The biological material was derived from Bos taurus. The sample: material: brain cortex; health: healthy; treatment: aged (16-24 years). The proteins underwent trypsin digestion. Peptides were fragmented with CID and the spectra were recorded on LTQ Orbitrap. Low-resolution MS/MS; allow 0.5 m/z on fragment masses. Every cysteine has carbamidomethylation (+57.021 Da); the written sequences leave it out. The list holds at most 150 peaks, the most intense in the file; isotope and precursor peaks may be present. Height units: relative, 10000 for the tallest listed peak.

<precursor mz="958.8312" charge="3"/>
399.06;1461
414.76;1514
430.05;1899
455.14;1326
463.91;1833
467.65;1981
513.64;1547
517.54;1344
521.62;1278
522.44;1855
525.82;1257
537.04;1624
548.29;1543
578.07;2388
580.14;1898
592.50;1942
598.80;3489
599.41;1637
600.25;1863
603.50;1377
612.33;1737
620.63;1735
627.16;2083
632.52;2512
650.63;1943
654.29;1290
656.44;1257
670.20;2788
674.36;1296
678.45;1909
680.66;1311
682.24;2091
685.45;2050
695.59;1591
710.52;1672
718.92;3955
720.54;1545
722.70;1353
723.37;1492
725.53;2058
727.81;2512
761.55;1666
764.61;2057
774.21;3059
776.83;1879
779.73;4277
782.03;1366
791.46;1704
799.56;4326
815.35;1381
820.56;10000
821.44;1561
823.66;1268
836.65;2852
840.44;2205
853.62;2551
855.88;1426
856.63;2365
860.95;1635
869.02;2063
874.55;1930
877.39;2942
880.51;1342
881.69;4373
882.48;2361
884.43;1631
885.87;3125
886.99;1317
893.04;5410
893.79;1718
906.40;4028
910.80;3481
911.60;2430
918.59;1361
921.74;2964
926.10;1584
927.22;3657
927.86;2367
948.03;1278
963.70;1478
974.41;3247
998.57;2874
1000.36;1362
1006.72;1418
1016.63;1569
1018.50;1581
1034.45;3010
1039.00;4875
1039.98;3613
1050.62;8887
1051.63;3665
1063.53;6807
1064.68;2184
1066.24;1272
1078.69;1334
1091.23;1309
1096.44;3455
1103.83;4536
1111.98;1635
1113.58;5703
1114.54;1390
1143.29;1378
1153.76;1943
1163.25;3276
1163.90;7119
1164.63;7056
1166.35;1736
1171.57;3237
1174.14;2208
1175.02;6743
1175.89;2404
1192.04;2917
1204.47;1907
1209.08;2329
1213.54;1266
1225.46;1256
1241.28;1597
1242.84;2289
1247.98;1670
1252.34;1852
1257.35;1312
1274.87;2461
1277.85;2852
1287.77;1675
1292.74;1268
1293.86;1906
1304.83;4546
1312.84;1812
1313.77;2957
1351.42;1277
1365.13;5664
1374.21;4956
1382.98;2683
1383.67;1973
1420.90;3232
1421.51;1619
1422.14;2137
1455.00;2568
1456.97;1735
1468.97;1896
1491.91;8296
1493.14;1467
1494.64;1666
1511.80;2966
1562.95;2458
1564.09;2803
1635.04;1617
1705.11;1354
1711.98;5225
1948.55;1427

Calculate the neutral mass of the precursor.
Applying (m/z − 1.00728) × 3 yields 2873.472 Da.

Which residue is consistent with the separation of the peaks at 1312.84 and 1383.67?
Observed difference: 70.83. Matching residue: alanine (A). Residue mass: 71.04.

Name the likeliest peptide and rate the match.
RLSLEAEGAGEGAAAAGAELSALEEAFRK, probability 0.99

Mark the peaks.
| m/z | ion |
|---|---|
| 521.62 | y4 |
| 599.41 | b5 |
| 761.55 | y6-H2O |
| 779.73 | y6 |
| 782.03 | y15++ |
| 799.56 | b7 |
| 856.63 | b8 or b19++ |
| 874.55 | y7-H2O |
| 881.69 | y18++ |
| 963.70 | y8 |
| 974.41 | y20++ |
| 1039.00 | y22++ |
| 1050.62 | y9 |
| 1051.63 | y9 13C |
| 1163.90 | y10 |
| 1292.74 | y11 |
| 1312.84 | b14 |
| 1365.13 | b28++ |
| 1383.67 | b15 |
| 1420.90 | y13 |
| 1491.91 | y14 |
| 1511.80 | b17 |
| 1562.95 | y15 |
| 1564.09 | y15 13C |
| 1705.11 | y17 |
| 1711.98 | b19 |

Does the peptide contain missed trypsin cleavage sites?
2 left uncut: after R1 and R28.

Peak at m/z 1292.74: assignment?
For m/z 1292.74, the assignment is y11: the last 11 residues (ELSALEEAFRK), charge 1+.

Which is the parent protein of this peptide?
Tubulin polymerization-promoting protein (TPPP, Q27957), residues 28 to 56.